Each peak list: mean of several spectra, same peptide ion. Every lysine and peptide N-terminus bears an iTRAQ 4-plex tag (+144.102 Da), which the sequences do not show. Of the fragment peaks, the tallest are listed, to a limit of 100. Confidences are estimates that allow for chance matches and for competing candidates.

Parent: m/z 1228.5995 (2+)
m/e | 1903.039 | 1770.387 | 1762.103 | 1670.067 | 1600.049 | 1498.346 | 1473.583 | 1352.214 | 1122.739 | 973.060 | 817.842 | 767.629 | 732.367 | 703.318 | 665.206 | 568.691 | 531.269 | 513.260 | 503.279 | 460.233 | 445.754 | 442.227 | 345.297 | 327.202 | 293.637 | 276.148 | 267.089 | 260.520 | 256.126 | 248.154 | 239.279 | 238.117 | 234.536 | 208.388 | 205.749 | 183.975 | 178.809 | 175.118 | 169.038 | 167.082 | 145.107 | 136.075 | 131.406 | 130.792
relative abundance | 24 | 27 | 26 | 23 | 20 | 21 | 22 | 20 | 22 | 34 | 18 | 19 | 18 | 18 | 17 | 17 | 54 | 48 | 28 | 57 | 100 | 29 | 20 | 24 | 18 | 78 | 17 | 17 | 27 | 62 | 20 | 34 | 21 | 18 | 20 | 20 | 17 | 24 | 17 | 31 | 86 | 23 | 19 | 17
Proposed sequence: MPSAVGYQPTLSTEM[Oxidation]GTLQER 0.60 or anything else 0.40
Fragment matches:
  136.075 Y immonium
  145.107 cleaved tag
  175.118 y1
  238.117 PSA-H2O internal
  248.154 a1
  256.126 PSA internal
  276.148 b1
  442.227 b3-H2O
  460.233 b3
  503.279 a4
  513.260 b4-H2O
  531.269 b4

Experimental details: Sample: Arabidopsis thaliana. Peptides were fragmented with HCD.